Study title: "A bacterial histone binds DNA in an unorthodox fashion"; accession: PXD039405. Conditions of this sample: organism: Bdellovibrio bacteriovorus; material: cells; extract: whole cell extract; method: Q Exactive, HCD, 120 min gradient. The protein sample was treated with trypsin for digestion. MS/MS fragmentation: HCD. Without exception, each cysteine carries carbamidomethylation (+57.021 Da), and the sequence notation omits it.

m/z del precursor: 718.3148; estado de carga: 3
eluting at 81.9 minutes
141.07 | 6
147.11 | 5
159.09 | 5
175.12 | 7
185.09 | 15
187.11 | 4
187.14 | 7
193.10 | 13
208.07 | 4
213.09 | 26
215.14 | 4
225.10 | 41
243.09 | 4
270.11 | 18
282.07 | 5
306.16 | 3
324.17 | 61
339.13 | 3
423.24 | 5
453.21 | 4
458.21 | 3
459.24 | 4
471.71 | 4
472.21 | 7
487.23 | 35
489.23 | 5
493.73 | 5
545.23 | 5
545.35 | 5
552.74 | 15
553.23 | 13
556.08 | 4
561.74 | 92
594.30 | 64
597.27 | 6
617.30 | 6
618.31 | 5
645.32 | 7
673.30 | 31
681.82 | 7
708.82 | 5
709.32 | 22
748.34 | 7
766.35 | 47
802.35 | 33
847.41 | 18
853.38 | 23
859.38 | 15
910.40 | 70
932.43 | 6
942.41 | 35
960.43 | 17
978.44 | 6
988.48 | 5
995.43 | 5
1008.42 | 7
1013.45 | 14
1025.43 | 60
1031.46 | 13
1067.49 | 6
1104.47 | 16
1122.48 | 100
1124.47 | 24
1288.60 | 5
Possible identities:
  SHVYWEGTAPDGSGDGNFTR (0.99)
PTMs: none; Formula: C93H129N27O33; Calculated monoisotopic mass: 2151.9246 Da; Backbone bonds with an ion: 16 of 19; From protein: Methyltransferase (Bd0975, Q6MP88); Protein's organism: Bdellovibrio bacteriovorus; Order not shown by the fragments: S1-H2, G16-N17, F18-T19
Assignments:
- y1, 175.12
- y3, 423.24
- y5, 594.30
- y6, 709.32
- y7, 766.35
- y8, 853.38
- y9, 910.40
- y10, 1025.43
- y11, 1122.48
- y11++, 561.74
- y12++, 597.27
- b2, 225.10
- b3, 324.17
- b4, 487.23
- b5, 673.30
- b6, 802.35
- b7, 859.38
- b8, 960.43
- b9, 1031.46
- y7-H2O, 748.34
- y11-H2O, 1104.47
- y11-H2O++, 552.74
- y11-NH3++, 553.23
- b3-H2O, 306.16
- b8-H2O, 942.41
- b8-H2O++, 471.71
- b9-H2O, 1013.45
- a4, 459.24
- a5, 645.32
- a8, 932.43
- int PD-CO, 185.09
- int PD, 213.09
- int PDG, 270.11
- W immonium, 159.09